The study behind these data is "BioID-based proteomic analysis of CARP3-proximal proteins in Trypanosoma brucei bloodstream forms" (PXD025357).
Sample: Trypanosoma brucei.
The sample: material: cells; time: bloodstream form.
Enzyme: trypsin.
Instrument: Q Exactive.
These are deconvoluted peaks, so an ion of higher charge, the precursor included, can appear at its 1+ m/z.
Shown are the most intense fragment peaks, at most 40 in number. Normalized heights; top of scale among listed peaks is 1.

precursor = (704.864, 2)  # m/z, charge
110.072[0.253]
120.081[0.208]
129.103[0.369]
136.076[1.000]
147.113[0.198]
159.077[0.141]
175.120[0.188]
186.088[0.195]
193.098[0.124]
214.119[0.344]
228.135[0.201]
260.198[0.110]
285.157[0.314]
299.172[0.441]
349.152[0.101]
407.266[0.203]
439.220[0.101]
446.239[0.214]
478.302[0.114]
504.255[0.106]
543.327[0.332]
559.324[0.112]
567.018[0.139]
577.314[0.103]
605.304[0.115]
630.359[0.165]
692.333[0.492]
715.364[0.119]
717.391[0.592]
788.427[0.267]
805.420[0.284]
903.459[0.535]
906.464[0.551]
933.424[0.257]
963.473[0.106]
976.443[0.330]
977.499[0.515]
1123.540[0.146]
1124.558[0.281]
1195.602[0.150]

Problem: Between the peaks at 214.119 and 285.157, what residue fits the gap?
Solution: The two peaks differ by 71.038; this matches alanine (A), residue mass 71.037.

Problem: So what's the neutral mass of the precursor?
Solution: It is 1407.713 Da, since (m/z − 1.00728) × 2 gives that value.

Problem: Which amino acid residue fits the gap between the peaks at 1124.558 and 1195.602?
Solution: Gap of 71.044 observed, consistent with residue mass 71.037 for alanine (A).

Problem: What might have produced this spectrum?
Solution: VNAFATLSTGGGTGR
Reliability: very high, 99%

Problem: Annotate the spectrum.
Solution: imm(F) 120.081 | y(1) 175.120 | b(2) 214.119 | b(3) 285.157 | y(6) 504.255 | y(7) 605.304 | y(8) 692.333 | b(7) 717.391 | y(9) 805.420 | y(10) 906.464 | y(11) 977.499 | y(12) 1124.558 | y(13) 1195.602

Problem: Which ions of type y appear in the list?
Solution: y1, y6, y7, y8, y9, y10, y11, y12 and y13.

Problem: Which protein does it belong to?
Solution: Transmembrane protein (Tb11.01.5120, Q382I5), residues 255 to 269.

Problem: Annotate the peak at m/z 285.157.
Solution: The signal at m/z 285.157 is annotated b(3): the first 3 residues (VNA), charge 1+.